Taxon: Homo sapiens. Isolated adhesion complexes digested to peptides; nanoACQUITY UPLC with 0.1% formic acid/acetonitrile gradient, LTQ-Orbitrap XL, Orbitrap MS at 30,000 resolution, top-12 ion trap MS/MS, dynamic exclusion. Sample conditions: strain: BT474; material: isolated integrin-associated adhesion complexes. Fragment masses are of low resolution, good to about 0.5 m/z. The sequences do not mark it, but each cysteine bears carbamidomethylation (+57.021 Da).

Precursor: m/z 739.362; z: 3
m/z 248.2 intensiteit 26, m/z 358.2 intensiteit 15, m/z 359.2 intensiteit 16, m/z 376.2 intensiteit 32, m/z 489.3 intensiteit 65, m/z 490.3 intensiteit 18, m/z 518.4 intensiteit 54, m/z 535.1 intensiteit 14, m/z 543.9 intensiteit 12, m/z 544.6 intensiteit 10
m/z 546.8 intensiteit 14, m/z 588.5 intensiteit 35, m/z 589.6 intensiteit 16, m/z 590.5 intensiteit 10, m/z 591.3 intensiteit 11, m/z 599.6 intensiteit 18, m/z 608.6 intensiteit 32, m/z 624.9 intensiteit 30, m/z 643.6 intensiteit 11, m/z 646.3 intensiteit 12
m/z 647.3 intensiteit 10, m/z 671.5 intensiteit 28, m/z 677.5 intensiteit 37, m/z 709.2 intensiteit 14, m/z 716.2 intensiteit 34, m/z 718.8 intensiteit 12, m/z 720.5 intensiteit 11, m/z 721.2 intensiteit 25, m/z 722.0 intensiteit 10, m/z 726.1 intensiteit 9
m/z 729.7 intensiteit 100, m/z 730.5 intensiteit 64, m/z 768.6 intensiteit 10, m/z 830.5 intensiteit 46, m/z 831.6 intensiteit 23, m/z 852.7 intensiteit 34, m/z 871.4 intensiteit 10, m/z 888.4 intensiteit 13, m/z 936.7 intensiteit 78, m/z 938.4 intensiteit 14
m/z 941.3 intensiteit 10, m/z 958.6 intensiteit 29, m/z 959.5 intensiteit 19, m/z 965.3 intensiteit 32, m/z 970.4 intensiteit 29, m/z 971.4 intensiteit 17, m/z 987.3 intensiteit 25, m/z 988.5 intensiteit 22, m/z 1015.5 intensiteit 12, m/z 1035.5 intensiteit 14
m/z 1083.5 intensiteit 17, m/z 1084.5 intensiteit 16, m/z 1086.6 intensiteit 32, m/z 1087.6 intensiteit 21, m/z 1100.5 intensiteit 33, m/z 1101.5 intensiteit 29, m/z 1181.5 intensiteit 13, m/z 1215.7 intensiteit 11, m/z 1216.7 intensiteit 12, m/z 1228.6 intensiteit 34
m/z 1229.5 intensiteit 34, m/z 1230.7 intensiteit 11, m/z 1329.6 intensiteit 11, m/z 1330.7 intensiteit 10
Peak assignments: none
Assignment: no confident match
Observed mass: 2215.064 Da